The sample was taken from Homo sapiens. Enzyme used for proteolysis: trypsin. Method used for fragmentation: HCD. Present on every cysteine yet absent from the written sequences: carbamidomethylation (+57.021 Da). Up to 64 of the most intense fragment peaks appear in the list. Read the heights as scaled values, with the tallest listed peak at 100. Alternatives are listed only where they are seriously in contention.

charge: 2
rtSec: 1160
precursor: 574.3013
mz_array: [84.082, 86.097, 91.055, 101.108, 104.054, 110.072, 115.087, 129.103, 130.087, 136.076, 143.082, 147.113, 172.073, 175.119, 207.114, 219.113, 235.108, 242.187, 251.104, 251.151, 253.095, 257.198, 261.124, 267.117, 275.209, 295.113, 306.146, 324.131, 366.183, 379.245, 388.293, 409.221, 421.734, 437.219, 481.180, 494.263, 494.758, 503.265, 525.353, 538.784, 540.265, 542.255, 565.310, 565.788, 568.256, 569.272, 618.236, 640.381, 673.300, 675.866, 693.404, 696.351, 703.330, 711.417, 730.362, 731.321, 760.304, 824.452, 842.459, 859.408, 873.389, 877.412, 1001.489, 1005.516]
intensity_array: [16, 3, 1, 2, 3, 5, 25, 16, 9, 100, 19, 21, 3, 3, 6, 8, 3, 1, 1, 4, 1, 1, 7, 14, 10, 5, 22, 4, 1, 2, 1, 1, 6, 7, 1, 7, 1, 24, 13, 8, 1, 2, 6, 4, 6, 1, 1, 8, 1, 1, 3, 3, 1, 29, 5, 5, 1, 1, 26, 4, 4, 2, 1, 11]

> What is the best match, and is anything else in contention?
AAYMADHLKK (high, 99%)

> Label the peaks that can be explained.
  147.113 y1
  275.209 y2
  388.293 y3
  525.353 y4
  640.381 y5
  711.417 y6
  842.459 y7
  421.734 y7++
  1005.516 y8
  503.265 y8++
  538.784 y9++
  143.082 b2
  306.146 b3
  760.304 b7
  873.389 b8
  1001.489 b9
  129.103 y1-H2O
  130.087 y1-NH3
  257.198 y2-H2O
  693.404 y6-H2O
  824.452 y7-H2O
  494.263 y8-H2O++
  115.087 a2
  565.788 p-NH3++
  207.114 int AY-CO
  235.108 int AY
  242.187 int LK
  251.151 int HL
  253.095 int DH
  267.117 int YM-CO
  295.113 int YM
  324.131 int ADH
  379.245 int HLK
  437.219 int ADHL
  481.180 int YMAD
  84.082 imm. K-NH3
  86.097 imm. L/I
  101.108 imm. K
  104.054 imm. M
  110.072 imm. H
  136.076 imm. Y

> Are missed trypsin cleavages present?
1 missed: after K9.

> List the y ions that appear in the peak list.
y1, y2, y3, y4, y5, y6, y7, y8 and y9.

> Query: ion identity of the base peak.
The peak at m/z 136.076 is the ion imm. Y, which here means the immonium ion of tyrosine.

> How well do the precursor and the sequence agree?
The expected m/z is 574.3001, making the error +2.2 ppm.